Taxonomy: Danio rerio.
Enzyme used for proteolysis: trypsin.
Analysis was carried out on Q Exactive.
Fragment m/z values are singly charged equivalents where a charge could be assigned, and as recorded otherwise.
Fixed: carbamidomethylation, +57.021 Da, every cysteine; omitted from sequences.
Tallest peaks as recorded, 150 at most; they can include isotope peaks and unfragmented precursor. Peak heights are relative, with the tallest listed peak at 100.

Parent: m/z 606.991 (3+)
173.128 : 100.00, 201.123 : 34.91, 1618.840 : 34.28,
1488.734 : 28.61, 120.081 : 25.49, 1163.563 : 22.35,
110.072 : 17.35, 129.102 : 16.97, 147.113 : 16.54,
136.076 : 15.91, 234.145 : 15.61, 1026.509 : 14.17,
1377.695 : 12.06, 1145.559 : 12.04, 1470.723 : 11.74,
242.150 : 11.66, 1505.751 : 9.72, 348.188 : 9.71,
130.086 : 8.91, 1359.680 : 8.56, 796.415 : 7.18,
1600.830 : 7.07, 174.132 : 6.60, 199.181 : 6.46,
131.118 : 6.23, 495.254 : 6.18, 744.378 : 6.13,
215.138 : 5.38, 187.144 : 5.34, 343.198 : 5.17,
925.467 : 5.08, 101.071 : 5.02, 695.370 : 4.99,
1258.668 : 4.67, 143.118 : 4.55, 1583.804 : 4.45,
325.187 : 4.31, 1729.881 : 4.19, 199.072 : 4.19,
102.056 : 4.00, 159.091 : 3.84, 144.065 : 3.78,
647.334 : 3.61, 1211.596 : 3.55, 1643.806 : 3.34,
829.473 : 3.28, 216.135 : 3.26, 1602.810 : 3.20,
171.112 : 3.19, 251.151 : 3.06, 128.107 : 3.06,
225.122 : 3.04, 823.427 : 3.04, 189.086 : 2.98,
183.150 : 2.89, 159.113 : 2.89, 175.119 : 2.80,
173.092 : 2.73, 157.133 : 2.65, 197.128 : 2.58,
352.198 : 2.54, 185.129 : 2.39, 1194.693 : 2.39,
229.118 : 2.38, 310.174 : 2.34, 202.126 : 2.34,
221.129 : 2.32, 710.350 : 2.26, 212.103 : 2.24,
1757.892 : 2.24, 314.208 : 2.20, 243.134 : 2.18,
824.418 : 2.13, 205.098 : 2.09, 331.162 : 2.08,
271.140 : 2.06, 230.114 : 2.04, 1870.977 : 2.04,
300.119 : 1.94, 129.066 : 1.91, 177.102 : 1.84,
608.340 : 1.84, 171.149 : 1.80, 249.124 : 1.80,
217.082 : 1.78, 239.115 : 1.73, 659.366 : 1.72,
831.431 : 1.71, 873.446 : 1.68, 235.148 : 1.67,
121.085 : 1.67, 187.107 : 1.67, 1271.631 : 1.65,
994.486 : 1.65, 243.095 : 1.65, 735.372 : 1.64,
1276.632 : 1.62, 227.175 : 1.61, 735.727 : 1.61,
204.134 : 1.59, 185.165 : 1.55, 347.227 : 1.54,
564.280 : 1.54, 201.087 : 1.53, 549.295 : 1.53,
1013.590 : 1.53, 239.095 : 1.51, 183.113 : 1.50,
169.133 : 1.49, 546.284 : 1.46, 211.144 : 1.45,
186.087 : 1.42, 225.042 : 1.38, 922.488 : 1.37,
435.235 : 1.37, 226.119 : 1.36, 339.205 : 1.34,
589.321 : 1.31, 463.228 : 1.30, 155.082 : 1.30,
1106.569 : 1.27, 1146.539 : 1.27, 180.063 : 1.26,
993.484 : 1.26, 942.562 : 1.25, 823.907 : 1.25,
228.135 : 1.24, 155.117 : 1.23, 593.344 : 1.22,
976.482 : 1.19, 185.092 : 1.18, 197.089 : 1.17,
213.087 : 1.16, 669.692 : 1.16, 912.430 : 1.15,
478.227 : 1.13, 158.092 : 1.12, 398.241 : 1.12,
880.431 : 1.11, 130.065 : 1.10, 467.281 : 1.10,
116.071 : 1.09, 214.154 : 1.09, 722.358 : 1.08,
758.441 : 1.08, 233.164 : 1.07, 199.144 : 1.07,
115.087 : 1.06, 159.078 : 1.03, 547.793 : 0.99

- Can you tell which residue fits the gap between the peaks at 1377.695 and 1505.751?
  The step is 128.056; glutamine (Q) has residue mass 128.059 and matches it.

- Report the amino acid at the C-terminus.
  Lysine (K).

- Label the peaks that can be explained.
  147.113 -> y1, 234.145 -> y2, 348.188 -> y3, 495.254 -> y4, 695.370 -> y6, 796.415 -> y7, 925.467 -> y8, 463.228 -> y8²⁺, 1026.509 -> y9, 1163.563 -> y10, 1276.632 -> y11, 1377.695 -> y12, 1505.751 -> y13, 1618.840 -> y14, 201.123 -> b2, 314.208 -> b3, 129.102 -> y1-H2O, 130.086 -> y1-NH3, 216.135 -> y2-H2O, 331.162 -> y3-NH3, 478.227 -> y4-NH3, 1145.559 -> y10-H2O, 1146.539 -> y10-NH3, 1359.680 -> y12-H2O, 1488.734 -> y13-NH3, 744.378 -> y13-H2O²⁺, 1600.830 -> y14-H2O, 183.113 -> b2-H2O, 1106.569 -> b10-H2O, 173.128 -> a2, 187.144 -> int. TL-CO, 189.086 -> int. TS, 197.128 -> int. TL-H2O, 199.181 -> int. LL-CO, 212.103 -> int. QT-H2O, 214.154 -> int. LQ-CO, 215.138 -> int. TL, 227.175 -> int. LL, 230.114 -> int. QT, 239.115 -> int. HT, 242.150 -> int. LQ, 251.151 -> int. LH, 325.187 -> int. LQT-H2O, 343.198 -> int. LQT, 352.198 -> int. TLH, 101.071 -> Imm-Q, 102.056 -> Imm-E, 110.072 -> Imm-H, 120.081 -> Imm-F, 121.085 -> Imm-F isotope, 174.132 -> a2 isotope, 202.126 -> b2 isotope, 235.148 -> y2 isotope

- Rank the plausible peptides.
  SLLQTLHTETSLFNSK 99%

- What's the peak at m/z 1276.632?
  The peak at m/z 1276.632 is assigned to y11, which represents the last 11 residues (LHTETSLFNSK), charge 1+.

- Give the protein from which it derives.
  Melanoregulin (mreg, Q6GQM0), residues 144 to 159.

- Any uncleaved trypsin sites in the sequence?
  No site was missed.